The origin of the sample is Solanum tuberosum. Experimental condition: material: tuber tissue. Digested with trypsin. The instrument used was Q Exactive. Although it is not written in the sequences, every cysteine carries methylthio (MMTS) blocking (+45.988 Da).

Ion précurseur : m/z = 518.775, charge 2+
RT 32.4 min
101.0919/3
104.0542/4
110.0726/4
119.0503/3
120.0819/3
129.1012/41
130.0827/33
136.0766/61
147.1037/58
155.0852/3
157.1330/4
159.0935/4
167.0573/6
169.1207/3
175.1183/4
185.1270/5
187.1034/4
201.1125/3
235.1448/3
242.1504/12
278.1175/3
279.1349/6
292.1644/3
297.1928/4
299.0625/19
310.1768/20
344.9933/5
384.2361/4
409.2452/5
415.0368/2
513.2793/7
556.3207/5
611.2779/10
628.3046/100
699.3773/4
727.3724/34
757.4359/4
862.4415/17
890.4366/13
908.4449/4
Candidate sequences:
  RNLEDVYK | 0.99
Mods: none
Elemental formula: C45H73N13O15
Theoretical neutral mass: 1035.5349 Da
Bond coverage: 5 of 7
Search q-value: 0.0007
Assignments: 129.1012 -> y1-H2O+; 136.0766 -> Imm-Y; 292.1644 -> y2-H2O+; 310.1768 -> y2+; 384.2361 -> b3+; 409.2452 -> y3+; 513.2793 -> b4+; 611.2779 -> b5-NH3+; 628.3046 -> b5+; 699.3773 -> a6+; 727.3724 -> b6+; 862.4415 -> a7+; 890.4366 -> b7+